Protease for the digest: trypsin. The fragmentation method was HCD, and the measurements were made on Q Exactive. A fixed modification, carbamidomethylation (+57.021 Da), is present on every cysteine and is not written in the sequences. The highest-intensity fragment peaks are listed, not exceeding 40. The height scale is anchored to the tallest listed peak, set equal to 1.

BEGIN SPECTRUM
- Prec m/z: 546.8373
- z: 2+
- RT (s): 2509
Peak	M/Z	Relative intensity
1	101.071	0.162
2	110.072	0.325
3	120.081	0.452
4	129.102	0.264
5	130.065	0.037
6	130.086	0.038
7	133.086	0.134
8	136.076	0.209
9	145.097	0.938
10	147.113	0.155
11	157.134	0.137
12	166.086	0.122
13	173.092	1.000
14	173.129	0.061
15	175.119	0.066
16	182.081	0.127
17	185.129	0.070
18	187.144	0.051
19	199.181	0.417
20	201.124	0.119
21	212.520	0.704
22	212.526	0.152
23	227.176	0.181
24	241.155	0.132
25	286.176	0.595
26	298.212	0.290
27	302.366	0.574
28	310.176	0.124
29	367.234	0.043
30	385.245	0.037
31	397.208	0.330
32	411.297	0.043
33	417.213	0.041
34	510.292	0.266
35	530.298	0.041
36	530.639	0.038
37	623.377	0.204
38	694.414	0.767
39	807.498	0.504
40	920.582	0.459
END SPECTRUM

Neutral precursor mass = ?
With 1.00728 as the proton mass, (m/z − 1.00728) × 2 = 1091.660 Da.

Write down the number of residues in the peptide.
Residue count: 10.

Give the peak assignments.
y1-H2O = 129.102, y1-NH3 = 130.086, imm(Y) = 136.076, a2 = 145.097, y1 = 147.113, int AL-CO = 157.134, b2 = 173.092, int IS-CO = 173.129, int AL = 185.129, int LI-CO = 199.181, int IS = 201.124, int LI = 227.176, b3 = 286.176, int ALI = 298.212, y2 = 310.176, int ALIS = 385.245, y3 = 397.208, int LIAL = 411.297, y4 = 510.292, y5 = 623.377, y6 = 694.414, y7 = 807.498, y8 = 920.582

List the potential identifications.
TALIALISYK [0.99]

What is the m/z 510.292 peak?
The signal at m/z 510.292 corresponds to y4, namely the last 4 residues (ISYK), charge 1+.